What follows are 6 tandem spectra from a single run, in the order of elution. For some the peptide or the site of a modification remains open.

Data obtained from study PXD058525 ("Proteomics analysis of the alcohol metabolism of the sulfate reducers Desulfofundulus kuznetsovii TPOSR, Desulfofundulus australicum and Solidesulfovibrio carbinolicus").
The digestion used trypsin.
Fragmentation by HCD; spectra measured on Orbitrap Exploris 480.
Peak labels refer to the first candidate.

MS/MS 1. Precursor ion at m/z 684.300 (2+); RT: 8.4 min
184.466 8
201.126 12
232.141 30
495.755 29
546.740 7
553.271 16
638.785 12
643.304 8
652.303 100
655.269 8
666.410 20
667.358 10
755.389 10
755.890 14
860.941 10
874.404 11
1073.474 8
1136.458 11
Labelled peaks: y2 at 232.141; y9 2+ at 495.755; y10 2+ at 553.271; b10 at 1136.458
Leading candidate: M(ox)DDTASLDRDGR
ID confidence: good, 90%
Other candidates: none found
Elemental formula: C51H86N18O24S; Cleavages seen: 3 of 11; Observed mass: 1366.585 Da

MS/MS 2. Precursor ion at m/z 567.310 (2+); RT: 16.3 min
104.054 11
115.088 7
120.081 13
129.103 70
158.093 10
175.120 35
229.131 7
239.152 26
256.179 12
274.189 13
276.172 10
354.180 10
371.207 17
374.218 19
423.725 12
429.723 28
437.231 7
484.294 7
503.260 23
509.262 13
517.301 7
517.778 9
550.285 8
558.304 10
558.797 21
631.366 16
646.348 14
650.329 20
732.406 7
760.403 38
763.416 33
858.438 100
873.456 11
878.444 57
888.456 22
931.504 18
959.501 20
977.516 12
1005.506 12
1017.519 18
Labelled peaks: y1 at 175.120; y3 at 374.218; y4 at 503.260; y5 at 650.329; y6 at 763.416; y7 at 878.444; y8 2+ at 517.778; b2 at 256.179; b3 at 371.207; b4 at 484.294; b5 at 631.366; b6 at 760.403; b7 at 888.456; b8 at 959.501; y1-NH3 at 158.093; y2-NH3 at 229.131; y8-NH3 at 1017.519; y8-NH3 2+ at 509.262; b2-NH3 at 239.152; b3-NH3 at 354.180; a6 at 732.406; a8 at 931.504; precursor-H2O 2+ at 558.304; precursor-NH3 2+ at 558.797; immonium F at 120.081
Leading candidate: VRDLFEQAR
ID confidence: firm, 99%
Other candidates: none found
Elemental formula: C49H80N16O15; Cleavages seen: 8 of 8; Observed mass: 1132.605 Da

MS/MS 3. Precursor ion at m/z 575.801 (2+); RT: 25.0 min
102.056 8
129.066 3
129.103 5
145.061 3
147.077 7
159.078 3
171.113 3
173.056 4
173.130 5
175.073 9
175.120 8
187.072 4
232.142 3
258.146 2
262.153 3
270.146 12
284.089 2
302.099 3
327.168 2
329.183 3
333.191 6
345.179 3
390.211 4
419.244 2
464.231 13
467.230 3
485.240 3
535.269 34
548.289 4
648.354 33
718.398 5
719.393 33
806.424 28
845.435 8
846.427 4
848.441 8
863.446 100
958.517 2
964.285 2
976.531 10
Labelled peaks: y1 at 175.120; y2 at 262.153; y3 at 333.191; y4 at 464.231; y5 at 535.269; y6 at 648.354; y7 at 719.393; y8 at 806.424; y9 at 863.446; y10 at 976.531; b2 at 175.073; b4 at 345.179; y9-H2O at 845.435; y9-NH3 at 846.427; y10-H2O at 958.517; b3-H2O at 270.146; b4-H2O at 327.168; b6-H2O at 485.240; a2 at 147.077; internal GS at 145.061; internal SA at 159.078; internal IG at 171.113; internal SIG at 258.146; internal IGSA at 329.183
Leading candidate: SSIGSALAMASR
ID confidence: firm, 99%
Other candidates: none found
Elemental formula: C46H83N15O17S; Cleavages seen: 10 of 11; Observed mass: 1149.587 Da
Probable second peptide in the scan: DGEEGLEMIR [z=2] - b2 at 173.056; b3 at 302.099; y3 at 419.244; y4 at 548.289; y6 at 718.398

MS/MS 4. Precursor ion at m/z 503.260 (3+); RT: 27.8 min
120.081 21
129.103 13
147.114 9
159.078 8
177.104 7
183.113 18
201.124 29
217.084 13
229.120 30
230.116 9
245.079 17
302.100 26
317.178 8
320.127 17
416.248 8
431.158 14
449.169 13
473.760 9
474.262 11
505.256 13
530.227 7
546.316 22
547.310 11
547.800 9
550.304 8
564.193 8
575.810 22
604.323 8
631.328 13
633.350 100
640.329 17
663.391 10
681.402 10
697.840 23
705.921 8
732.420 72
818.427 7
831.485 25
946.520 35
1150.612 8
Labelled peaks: y1 at 147.114; y4 at 546.316; y5 at 633.350; y5 2+ at 317.178; y6 at 732.420; y7 at 831.485; y7 2+ at 416.248; y8 at 946.520; y8 2+ at 473.760; y10 at 1150.612; y10 2+ at 575.810; y11 2+ at 640.329; y12 2+ at 697.840; b2 at 229.120; y1-H2O at 129.103; y11-H2O 2+ at 631.328; a2 at 201.124; internal DE-CO at 217.084; internal DE at 245.079; internal DEG at 302.100; internal GFD at 320.127; internal DEGF at 449.169; immonium F at 120.081
Leading candidate: LDEGFDVVSGWRK
ID confidence: firm, 99%
Other candidates: none found
Elemental formula: C68H102N18O21; Cleavages seen: 9 of 12; Observed mass: 1506.758 Da

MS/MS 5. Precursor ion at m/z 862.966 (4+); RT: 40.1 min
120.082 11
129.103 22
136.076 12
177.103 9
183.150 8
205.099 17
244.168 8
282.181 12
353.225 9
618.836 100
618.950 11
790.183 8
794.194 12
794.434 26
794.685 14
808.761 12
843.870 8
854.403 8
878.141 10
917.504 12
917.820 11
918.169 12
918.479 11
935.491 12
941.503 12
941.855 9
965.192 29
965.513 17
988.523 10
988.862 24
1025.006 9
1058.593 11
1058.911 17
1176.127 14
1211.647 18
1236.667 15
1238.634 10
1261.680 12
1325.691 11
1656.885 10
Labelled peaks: y2 at 244.168; y11 at 1236.667; y11 2+ at 618.836; y21 2+ at 1176.127; y22 2+ at 1211.647; y25 3+ at 917.504; y28 3+ at 988.523; y30 3+ at 1058.593; b2 at 205.099; y1-H2O at 129.103; a2 at 177.103; internal APL at 282.181; immonium F at 120.082; y28 3+ 13C at 988.862
Leading candidate: GFAPLAAATQVAATSNLFPRLDPPVREEVDAPK
ID confidence: tentative, 60%
Other candidates: none of these - tentative, 40%
Observed mass: 3447.835 Da

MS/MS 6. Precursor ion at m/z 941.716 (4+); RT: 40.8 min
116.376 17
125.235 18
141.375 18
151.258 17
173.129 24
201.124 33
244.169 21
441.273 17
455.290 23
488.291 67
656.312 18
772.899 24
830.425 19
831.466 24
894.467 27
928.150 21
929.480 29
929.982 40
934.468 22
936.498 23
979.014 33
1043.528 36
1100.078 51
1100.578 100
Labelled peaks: y7 at 831.466; y16 2+ at 772.899; y19 2+ at 929.480; y20 2+ at 979.014; y21 2+ at 1043.528; y22 2+ at 1100.078; b2 at 201.124; a2 at 173.129; internal VLEV at 441.273; y19 2+ 13C at 929.982; y22 2+ 13C at 1100.578
Leading candidate: SIETATAMEEMNASVLEVAQNAGLAAGSADEAKEKAR
ID confidence: tentative, 60%
Other candidates: none of these - tentative, 40%
Observed mass: 3762.835 Da